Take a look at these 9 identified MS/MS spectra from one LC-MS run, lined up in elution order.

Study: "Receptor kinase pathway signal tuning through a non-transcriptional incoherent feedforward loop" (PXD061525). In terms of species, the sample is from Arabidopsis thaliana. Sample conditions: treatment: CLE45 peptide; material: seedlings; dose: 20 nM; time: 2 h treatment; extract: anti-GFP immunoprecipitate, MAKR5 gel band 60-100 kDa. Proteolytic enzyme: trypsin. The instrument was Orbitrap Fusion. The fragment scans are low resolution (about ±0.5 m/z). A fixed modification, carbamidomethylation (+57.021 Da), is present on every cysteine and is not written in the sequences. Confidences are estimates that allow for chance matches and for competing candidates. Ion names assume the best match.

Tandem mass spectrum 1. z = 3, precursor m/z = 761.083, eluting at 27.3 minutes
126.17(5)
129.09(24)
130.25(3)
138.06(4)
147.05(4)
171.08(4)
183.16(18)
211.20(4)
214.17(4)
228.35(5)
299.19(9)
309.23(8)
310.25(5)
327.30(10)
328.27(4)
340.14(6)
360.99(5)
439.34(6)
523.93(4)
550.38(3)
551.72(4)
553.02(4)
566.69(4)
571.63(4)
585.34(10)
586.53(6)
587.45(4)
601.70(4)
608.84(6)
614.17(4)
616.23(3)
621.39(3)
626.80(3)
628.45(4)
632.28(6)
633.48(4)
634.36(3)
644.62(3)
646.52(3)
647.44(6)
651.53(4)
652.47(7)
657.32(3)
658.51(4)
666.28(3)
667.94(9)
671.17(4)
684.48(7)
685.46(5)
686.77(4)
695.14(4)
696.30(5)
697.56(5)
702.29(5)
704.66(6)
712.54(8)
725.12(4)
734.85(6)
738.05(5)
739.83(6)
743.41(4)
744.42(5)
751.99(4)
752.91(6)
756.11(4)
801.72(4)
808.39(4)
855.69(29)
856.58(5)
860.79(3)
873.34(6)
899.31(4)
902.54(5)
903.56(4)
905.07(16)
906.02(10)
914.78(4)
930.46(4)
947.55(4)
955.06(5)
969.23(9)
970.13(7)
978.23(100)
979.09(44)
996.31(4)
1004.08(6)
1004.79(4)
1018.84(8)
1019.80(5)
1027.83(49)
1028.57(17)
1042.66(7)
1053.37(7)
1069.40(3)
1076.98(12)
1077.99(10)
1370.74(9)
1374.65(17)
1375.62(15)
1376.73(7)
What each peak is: y1 = 147.05; y5 = 585.34; y6 = 684.48; y13++ = 808.39; y16++ = 978.23; y17++ = 1027.83; y18++ = 1076.98; b3 = 327.30; y1-H2O = 129.09; y16-H2O++ = 969.23; b3-H2O = 309.23; a3 = 299.19; b18+++ or y18-H2O+++ = 712.54
ID: KVVPIEYRQDQQLVSHDVK (firm, 99%)
Modified residues: none
Calculated monoisotopic mass: 2280.2226 Da
Share of listed intensity explained: 32%

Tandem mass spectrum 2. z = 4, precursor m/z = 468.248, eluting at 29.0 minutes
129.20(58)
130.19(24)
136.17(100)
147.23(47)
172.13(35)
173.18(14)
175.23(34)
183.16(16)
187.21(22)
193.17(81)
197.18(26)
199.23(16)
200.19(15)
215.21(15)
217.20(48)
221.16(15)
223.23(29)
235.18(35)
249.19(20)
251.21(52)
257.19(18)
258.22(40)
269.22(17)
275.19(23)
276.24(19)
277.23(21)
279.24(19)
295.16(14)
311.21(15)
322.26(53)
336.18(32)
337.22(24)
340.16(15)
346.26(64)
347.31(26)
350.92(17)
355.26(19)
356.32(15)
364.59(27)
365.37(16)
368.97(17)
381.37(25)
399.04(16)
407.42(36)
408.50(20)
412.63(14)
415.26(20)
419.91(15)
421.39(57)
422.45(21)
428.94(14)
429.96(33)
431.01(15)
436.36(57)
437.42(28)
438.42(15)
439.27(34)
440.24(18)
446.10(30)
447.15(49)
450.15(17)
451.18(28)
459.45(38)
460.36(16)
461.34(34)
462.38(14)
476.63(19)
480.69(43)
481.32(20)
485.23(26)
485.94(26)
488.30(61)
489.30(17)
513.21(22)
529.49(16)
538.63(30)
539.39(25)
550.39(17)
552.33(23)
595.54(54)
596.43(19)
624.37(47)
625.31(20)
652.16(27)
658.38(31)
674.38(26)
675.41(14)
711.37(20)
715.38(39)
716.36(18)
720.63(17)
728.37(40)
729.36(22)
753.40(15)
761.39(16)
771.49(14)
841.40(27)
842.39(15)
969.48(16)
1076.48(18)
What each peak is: y1 = 147.23; y2 = 275.19; y3 = 346.26; y4 = 459.45; y7 = 674.38; b6 = 728.37; b7 = 841.40; b7++ = 421.39; b8 = 969.48; b8++ = 485.23; y1-H2O = 129.20; y2-H2O = 257.19; b2-NH3 = 183.16; b6-NH3 = 711.37; a2 = 172.13; y7 isotope = 675.41; b6 isotope = 729.36; b7 isotope = 842.39
ID: KAHMMEIQINGGTIAQK (firm, 99%)
Modified residues: none
Calculated monoisotopic mass: 1868.9601 Da
Share of listed intensity explained: 21%

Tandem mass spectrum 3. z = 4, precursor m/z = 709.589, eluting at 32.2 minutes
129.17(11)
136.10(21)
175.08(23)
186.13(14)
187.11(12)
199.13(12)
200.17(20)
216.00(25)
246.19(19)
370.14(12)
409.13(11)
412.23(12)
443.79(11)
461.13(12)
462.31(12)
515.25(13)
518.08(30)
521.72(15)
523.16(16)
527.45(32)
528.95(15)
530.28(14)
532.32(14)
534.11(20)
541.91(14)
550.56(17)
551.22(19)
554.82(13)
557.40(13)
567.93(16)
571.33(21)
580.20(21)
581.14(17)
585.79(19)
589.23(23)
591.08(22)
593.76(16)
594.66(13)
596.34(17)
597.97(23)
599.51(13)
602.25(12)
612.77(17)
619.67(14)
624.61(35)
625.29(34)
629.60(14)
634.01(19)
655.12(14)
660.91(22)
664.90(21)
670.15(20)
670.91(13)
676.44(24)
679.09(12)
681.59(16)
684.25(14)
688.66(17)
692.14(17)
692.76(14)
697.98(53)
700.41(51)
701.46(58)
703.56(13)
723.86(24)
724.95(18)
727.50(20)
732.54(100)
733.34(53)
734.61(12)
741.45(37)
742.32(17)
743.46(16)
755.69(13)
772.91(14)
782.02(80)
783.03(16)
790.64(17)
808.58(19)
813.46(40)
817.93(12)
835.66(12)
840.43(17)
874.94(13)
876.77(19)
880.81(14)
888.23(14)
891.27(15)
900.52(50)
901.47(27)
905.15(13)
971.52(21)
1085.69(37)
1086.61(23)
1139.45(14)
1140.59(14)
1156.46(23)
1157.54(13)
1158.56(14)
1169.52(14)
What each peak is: y1 = 175.08; y2 = 246.19; y3 = 409.13; y5 = 700.41; y6 = 813.46; y7 = 900.52; y8 = 971.52; y9 = 1085.69; y10 = 1156.46; b13++ = 634.01; b15++ = 697.98; b16++ = 741.45; b18++ = 840.43; b2-H2O = 199.13; b16-H2O++ = 732.54; b17-H2O++ = 782.02; immonium Y = 136.10; y7 isotope = 901.47; y9 isotope = 1086.61; y10 isotope = 1157.54
ID: DTEGHGTHTASTAAGSVVANASLYQYAR (firm, 99%)
Modified residues: none
Calculated monoisotopic mass: 2834.3220 Da
Share of listed intensity explained: 32%

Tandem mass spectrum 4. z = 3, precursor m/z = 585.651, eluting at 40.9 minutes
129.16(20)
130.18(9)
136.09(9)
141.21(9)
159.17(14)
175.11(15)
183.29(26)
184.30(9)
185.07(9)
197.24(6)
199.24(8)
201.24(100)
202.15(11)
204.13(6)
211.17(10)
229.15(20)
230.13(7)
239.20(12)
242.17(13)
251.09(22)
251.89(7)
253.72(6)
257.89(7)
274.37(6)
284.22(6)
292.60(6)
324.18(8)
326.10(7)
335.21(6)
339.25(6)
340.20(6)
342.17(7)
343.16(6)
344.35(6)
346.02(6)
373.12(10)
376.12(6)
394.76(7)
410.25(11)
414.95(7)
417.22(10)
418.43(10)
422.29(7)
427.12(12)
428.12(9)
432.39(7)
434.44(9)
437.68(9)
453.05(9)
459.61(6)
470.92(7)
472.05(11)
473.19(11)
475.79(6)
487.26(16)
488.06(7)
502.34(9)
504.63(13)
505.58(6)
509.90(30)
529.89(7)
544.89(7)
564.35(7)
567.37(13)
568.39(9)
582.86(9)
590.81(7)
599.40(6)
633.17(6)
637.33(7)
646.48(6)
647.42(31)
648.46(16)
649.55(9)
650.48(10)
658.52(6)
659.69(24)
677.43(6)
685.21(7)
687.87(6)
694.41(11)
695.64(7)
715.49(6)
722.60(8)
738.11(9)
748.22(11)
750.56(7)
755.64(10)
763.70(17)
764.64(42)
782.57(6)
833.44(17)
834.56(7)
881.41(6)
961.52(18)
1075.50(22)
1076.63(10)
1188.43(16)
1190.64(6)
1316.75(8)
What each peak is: y1 = 175.11; y4 = 487.26; y5 = 647.42; y5++ = 324.18; y6 = 833.44; y6++ = 417.22; y7 = 961.52; y8 = 1075.50; y10 = 1316.75; y11++ = 715.49; y12+++ = 509.90; b2 = 229.15; b3 = 326.10; b5 = 567.37; b5++ = 284.22; b2-H2O = 211.17; a2 = 201.24; immonium W = 159.17; y5 isotope = 648.46; y6 isotope = 834.56; y8 isotope = 1076.63
ID: DLPLKLNQWCNVVR (firm, 99%)
Modified residues: only the fixed ones
Calculated monoisotopic mass: 1753.9298 Da
Share of listed intensity explained: 34%

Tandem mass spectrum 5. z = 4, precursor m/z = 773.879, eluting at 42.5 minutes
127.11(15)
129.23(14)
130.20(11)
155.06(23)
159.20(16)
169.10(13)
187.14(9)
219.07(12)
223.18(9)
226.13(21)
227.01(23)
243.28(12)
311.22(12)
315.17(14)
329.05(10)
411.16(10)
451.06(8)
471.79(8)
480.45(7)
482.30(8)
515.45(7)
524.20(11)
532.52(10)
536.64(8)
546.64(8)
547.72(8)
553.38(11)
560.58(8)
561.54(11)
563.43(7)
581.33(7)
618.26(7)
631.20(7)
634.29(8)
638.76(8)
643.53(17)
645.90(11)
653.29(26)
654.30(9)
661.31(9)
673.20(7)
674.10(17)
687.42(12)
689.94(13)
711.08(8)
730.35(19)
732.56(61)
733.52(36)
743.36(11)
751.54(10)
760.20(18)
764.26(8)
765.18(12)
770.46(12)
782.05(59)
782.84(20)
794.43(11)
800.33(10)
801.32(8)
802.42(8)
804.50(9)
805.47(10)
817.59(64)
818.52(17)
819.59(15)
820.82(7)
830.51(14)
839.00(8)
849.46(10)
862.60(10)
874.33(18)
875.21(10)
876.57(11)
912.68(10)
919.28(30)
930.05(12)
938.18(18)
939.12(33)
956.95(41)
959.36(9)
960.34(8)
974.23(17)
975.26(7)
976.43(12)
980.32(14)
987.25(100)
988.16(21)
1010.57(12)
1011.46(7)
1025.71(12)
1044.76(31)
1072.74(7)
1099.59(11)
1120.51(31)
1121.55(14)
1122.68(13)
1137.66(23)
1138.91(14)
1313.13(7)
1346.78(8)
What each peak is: y5 = 661.31; y13++ = 732.56; y14++ = 782.05; y15++ = 817.59; y18++ = 987.25; y19++ = 1044.76; y20++ = 1137.66; y23++ = 1313.13; y25+++ = 956.95; b2 = 155.06; b3 = 226.13; b6 = 581.33; b10 = 1120.51; b12 = 1346.78; b13++ = 730.35; b6-H2O = 563.43; a2 = 127.11; y9++ or a6 = 553.38; immonium W = 159.20; b10 isotope = 1121.55
ID: GPALELTHWDPELAVSAAELSEDDNRTR (firm, 99%)
Modified residues: none
Calculated monoisotopic mass: 3091.4847 Da
Share of listed intensity explained: 37%

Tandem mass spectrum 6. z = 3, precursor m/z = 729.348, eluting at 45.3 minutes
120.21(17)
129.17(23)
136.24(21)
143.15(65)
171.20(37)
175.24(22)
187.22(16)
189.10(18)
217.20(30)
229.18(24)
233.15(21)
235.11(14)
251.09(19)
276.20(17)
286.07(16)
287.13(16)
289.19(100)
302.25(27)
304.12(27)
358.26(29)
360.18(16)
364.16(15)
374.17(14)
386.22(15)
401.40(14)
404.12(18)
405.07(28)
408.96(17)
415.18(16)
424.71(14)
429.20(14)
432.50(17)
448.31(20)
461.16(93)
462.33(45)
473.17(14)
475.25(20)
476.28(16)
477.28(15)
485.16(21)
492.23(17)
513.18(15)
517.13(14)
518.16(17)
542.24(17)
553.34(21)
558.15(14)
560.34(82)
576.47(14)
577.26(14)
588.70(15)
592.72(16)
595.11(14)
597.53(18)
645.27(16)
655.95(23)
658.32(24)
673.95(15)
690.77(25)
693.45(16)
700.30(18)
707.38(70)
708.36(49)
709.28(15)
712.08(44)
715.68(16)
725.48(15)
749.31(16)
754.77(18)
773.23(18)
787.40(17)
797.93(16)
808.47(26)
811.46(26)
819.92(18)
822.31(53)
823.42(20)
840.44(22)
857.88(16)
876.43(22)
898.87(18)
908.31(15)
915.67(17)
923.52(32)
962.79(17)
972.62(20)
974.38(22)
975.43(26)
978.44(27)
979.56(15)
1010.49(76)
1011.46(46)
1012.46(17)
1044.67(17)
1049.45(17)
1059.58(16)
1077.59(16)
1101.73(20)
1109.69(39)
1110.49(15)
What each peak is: y1 = 175.24; y8 = 923.52; y9 = 1010.49; y10 = 1109.69; b2 = 171.20; b9 = 978.44; b10 = 1077.59; y3-NH3 = 360.18; b10-H2O = 1059.58; a2 = 143.15; immonium F = 120.21; immonium Y = 136.24; b9 isotope = 979.56; y9 isotope = 1011.46; y10 isotope = 1110.49
ID: GILGYTEEDVVSNDFLGDSR (good, 90%)
Modified residues: none
Calculated monoisotopic mass: 2185.0175 Da
Share of listed intensity explained: 19%

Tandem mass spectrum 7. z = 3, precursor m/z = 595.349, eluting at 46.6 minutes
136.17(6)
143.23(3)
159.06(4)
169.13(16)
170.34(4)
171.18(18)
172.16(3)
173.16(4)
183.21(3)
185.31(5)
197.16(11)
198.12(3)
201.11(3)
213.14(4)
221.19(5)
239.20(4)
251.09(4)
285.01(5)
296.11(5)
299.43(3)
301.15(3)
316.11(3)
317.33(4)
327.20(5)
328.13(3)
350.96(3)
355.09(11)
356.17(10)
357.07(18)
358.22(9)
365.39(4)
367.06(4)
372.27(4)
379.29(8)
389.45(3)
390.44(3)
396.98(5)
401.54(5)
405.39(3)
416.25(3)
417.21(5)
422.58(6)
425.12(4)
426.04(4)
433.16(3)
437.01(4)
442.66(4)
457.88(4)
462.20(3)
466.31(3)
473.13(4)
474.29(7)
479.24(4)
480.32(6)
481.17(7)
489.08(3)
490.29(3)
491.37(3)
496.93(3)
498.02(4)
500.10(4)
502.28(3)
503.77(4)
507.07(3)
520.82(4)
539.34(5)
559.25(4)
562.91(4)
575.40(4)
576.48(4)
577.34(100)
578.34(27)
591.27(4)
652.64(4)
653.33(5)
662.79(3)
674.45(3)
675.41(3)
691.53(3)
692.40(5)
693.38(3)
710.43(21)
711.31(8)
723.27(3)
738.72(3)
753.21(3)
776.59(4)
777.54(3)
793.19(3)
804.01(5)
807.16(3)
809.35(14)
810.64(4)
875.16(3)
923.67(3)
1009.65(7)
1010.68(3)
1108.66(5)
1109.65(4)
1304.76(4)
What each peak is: y6 = 653.33; y7 = 710.43; y8 = 809.35; y10 = 1009.65; y11 = 1108.66; y13 = 1304.76; b2 = 171.18; b5 = 480.32; b6 = 577.34; immonium Y = 136.17; b6 isotope = 578.34; y7 isotope = 711.31; y10 isotope = 1010.68; y11 isotope = 1109.65
ID: VAIPVPVVSLVGYTNAGK (firm, 99%)
Modified residues: none
Calculated monoisotopic mass: 1783.0244 Da
Share of listed intensity explained: 38%

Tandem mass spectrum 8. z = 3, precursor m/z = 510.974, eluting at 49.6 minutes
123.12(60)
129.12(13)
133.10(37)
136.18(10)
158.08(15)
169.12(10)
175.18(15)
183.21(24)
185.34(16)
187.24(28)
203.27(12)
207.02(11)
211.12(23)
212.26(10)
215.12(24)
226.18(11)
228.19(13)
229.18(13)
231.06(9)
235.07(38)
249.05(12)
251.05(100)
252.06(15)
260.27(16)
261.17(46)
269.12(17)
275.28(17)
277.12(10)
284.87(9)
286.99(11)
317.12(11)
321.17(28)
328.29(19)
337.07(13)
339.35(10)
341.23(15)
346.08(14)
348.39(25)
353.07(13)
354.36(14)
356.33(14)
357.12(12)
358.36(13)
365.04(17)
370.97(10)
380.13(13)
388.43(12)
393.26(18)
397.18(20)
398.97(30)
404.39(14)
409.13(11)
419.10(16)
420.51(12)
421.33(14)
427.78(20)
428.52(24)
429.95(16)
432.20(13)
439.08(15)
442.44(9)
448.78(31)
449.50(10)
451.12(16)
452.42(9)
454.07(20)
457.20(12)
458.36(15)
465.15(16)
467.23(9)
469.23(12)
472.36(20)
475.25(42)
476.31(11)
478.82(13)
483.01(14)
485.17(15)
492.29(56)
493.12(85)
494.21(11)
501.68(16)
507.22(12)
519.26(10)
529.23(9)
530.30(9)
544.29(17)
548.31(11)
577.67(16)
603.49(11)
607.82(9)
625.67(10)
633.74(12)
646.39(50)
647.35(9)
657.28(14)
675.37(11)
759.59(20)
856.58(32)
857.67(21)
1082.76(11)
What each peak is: y1 = 175.18; y3 = 419.10; y5 = 646.39; y6 = 759.59; y7 = 856.58; y9 = 1082.76; b2 = 215.12; b6 = 675.37; b9++ = 493.12; b5-H2O = 544.29; a2 = 187.24; immonium Y = 136.18; y5 isotope = 647.35; y7 isotope = 857.67
ID: TLAYLLPIVQLMR (good, 90%)
Modified residues: none
Calculated monoisotopic mass: 1529.9004 Da
Share of listed intensity explained: 19%

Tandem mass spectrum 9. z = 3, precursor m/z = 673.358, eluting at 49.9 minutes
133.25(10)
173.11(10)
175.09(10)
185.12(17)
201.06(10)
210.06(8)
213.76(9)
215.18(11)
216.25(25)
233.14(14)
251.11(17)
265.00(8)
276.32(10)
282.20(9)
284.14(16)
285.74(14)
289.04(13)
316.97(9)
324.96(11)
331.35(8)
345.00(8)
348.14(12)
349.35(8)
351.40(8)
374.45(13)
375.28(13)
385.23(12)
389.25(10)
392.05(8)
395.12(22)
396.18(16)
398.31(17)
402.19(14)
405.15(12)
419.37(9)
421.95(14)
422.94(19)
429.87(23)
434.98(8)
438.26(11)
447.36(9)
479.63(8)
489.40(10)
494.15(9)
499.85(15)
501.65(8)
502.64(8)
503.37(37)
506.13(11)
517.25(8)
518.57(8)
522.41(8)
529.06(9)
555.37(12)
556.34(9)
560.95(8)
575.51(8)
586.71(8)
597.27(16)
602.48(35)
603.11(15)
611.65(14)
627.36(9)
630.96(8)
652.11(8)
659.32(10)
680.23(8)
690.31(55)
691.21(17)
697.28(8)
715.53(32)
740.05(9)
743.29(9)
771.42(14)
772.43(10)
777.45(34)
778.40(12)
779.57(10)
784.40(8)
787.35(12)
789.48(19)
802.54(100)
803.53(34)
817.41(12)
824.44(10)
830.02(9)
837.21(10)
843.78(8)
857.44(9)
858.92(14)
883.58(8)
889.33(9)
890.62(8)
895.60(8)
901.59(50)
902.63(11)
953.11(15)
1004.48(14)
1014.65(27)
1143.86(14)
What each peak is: y1 = 175.09; y4 = 503.37; y5 = 602.48; y6 = 715.53; y7 = 802.54; y8 = 901.59; y9 = 1014.65; b6 = 690.31; b7 = 789.48; b9 = 1004.48; y7-H2O = 784.40; y8-H2O = 883.58; y14-H2O++ = 777.45; b7-H2O = 771.42; a2 = 233.14; b6 isotope = 691.21; y7 isotope = 803.53; y8 isotope = 902.63
ID: M(+15.99)LDANEVSQLVSLVTNLR (firm, 99%)
Modified residues: oxidation on M1
Calculated monoisotopic mass: 2017.0514 Da
Share of listed intensity explained: 36%